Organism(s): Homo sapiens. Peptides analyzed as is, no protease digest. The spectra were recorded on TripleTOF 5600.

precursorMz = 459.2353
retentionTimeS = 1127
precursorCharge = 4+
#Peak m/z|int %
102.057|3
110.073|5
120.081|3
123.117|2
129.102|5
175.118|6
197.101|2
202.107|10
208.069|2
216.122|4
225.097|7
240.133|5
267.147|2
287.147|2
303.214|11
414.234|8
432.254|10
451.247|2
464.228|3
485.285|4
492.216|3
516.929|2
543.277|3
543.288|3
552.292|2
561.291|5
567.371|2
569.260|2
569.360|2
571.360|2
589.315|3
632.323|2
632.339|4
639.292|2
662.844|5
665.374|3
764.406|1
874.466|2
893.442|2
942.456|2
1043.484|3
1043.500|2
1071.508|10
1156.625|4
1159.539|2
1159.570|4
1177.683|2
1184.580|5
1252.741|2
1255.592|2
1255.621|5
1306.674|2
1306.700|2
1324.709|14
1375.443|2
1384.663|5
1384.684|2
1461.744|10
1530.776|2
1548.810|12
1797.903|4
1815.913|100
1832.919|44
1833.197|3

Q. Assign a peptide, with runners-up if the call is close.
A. EGVSHFFRELAEEKR - very strong, 99%

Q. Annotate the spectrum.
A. 102.057 (a1), 110.073 (H immonium), 120.081 (F immonium), 175.118 (y1), 303.214 (y2), 414.234 (y3-H2O), 432.254 (y3), 451.247 (FFR internal), 492.216 (b5-H2O), 516.929 (y12+++), 543.288 (y4-H2O), 561.291 (y4), 589.315 (y9++), 632.339 (y5), 639.292 (b6-H2O), 662.844 (y10++), 874.466 (y7), 942.456 (b8-H2O), 1071.508 (b9-H2O), 1159.570 (y9-H2O), 1184.580 (b10-H2O), 1255.621 (b11-H2O), 1306.700 (y10-H2O), 1324.709 (y10), 1384.663 (b12-H2O), 1461.744 (y11), 1530.776 (y12-H2O), 1548.810 (y12)

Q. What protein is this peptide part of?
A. Ferritin light chain (FTL, P02792), residues 46 to 60.

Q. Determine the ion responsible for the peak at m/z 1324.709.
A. That's y10 at m/z 1324.709, in other words the last 10 residues (FFRELAEEKR), charge 1+.

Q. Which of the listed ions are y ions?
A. y1, y2, y3, y4, y5, y7, y9, y10, y11 and y12.

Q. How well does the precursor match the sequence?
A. The deviation from the calculated m/z of 459.2365 is -2.6 ppm.